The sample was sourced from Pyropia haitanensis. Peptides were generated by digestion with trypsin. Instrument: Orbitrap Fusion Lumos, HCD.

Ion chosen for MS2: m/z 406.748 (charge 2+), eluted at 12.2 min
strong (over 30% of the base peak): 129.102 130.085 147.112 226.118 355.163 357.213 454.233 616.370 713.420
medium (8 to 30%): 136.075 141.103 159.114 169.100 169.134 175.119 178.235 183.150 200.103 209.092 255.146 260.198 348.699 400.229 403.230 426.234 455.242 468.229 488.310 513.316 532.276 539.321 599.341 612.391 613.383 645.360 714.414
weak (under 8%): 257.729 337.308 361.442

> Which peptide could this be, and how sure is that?
#1 VPQEVIK (0.99)

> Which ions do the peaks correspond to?
147.112 y1, 260.198 y2, 488.310 y4, 616.370 y5, 713.420 y6, 357.213 y6^2+, 454.233 b4, 129.102 y1-18, 130.085 y1-17, 599.341 y5-17, 348.699 y6-17^2+, 169.134 a2, 426.234 a4, 226.118 PQ internal, 355.163 PQE internal

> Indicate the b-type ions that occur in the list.
b4.

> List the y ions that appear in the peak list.
y1, y2, y4, y5 and y6.

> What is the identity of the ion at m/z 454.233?
For m/z 454.233, the assignment is b4: the first 4 residues (VPQE), charge 1+.

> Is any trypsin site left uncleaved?
Missed sites: 0.